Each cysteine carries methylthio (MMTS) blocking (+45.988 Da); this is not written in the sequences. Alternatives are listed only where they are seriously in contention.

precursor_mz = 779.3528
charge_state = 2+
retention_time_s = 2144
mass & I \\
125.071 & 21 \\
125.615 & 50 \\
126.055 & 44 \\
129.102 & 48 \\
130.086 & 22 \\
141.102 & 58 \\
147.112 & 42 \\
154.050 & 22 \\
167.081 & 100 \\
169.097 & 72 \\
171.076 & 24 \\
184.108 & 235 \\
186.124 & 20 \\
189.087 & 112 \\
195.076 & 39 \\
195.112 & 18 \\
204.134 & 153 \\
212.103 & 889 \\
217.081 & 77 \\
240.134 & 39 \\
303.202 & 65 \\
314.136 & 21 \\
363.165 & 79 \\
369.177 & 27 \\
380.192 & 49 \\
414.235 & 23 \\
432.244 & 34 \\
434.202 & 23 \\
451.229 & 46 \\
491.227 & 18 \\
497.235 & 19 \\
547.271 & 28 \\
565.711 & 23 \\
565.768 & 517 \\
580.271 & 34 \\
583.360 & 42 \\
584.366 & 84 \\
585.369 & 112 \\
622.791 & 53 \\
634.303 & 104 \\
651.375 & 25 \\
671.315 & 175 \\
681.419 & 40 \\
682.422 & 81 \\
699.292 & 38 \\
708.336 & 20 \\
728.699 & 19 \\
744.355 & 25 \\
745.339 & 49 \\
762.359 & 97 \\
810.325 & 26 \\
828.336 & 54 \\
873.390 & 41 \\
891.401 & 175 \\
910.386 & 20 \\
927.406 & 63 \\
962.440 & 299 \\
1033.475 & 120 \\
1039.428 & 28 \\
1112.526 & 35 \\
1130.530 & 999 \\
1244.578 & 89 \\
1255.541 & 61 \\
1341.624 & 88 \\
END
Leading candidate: SEPNPAAEQSDEVGK, confident
PTMs: none
Molecular formula: C63H100N18O28
Monoisotopic mass: 1556.6954 Da
Backbone bonds with an ion: 13 of 14
Taxon: Marchantia polymorpha
Peptide ends: one end was not made by the enzyme
Order taken from the database: S1-E2
Matched peaks:
129.102	y(1)-H2O
130.086	y(1)-NH3
141.102	internal PA-CO
147.112	y(1)
169.097	internal PA
184.108	internal PN-CO
186.124	y(2)-H2O
189.087	a(2)
204.134	y(2)
212.103	internal PN
217.081	b(2)
240.134	internal PAA
303.202	y(3)
314.136	b(3)
369.177	internal PAAE
380.192	internal PNPA
414.235	y(4)-H2O
432.244	y(4)
451.229	internal PNPAA
497.235	internal PAAEQ
547.271	y(5)
565.768	y(11)^2+
580.271	internal PNPAAE
622.791	y(12)^2+
634.303	y(6)
671.315	y(13)^2+
744.355	y(7)-H2O
745.339	y(7)-NH3
762.359	y(7)
873.390	y(8)-H2O
891.401	y(8)
962.440	y(9)
1033.475	y(10)
1112.526	y(11)-H2O
1130.530	y(11)
1244.578	y(12)
1341.624	y(13)

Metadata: Source species: Marchantia polymorpha. The sample was digested using trypsin. How were the spectra acquired? On Orbitrap Exploris 480, using HCD.